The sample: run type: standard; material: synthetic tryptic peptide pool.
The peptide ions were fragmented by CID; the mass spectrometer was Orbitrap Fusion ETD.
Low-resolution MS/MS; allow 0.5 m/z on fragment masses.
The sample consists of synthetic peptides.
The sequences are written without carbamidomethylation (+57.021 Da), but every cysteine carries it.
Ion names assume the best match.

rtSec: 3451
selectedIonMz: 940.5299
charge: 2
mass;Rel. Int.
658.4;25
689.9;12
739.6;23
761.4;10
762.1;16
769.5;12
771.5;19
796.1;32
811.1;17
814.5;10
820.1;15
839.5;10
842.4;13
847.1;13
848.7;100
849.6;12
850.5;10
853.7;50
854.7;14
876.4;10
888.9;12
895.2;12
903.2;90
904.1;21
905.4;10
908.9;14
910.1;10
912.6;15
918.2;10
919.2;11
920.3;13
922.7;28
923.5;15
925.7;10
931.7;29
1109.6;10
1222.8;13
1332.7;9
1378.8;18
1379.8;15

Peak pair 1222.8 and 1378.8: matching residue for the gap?
Observed difference: 156.0. Matching residue: arginine (R). Residue mass: 156.1.

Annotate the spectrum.
658.4 -> y6; 771.5 -> y7 +L; 842.4 -> y8 +A; 848.7 -> y16(2+); 1109.6 -> b11; 1222.8 -> b12 +L; 1378.8 -> b13 +R; 739.6 -> b14(2+) +V; 796.1 -> b15(2+) +L; 853.7 -> b16(2+) +D; 903.2 -> b17(2+) +V; 931.7 -> parent-H2O(2+); 1379.8 -> b13 M+1

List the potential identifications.
LAPEDLANLTALRVLDVG
How sure: 99%